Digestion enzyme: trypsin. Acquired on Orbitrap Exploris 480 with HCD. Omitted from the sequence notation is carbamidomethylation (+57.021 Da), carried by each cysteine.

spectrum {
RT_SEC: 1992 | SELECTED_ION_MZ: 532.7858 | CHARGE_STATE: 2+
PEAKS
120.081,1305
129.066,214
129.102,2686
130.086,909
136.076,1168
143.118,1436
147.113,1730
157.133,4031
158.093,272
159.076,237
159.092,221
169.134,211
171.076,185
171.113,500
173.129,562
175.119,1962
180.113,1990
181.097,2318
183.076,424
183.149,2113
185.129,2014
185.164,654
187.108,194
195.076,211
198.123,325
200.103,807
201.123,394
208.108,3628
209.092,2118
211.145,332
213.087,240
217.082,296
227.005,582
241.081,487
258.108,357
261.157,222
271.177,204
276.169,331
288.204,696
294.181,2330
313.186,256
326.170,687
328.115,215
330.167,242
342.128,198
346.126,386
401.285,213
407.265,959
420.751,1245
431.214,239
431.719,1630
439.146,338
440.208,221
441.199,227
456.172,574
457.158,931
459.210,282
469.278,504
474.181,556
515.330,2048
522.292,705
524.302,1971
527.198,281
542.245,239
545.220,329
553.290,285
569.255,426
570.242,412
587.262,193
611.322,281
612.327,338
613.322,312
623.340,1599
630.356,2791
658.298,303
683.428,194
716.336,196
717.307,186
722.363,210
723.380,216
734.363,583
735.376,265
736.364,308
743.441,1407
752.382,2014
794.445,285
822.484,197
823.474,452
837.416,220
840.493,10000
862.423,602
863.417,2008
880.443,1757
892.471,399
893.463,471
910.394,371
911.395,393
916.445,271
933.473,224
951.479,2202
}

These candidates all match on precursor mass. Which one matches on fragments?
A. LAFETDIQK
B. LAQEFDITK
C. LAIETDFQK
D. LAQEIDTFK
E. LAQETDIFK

Pick E, LAQETDIFK. Count the b and y ions that match: 4 for A, 7 for B, 4 for C, 8 for D and 11 for E.

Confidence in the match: 0.99
Assigned peaks: 147.113 y1, 294.181 y2, 407.265 y3, 522.292 y4, 623.340 y5, 752.382 y6, 880.443 y7, 951.479 y8, 185.129 b2, 313.186 b3, 658.298 b6, 129.102 y1-H2O, 130.086 y1-NH3, 276.169 y2-H2O, 862.423 y7-H2O, 863.417 y7-NH3, 431.719 y7-H2O 2+, 933.473 y8-H2O, 157.133 a2, 328.115 internal-ETD-H2O, 330.167 internal-TDI, 346.126 internal-ETD, 459.210 internal-ETDI, 474.181 internal-QETD, 120.081 imm. F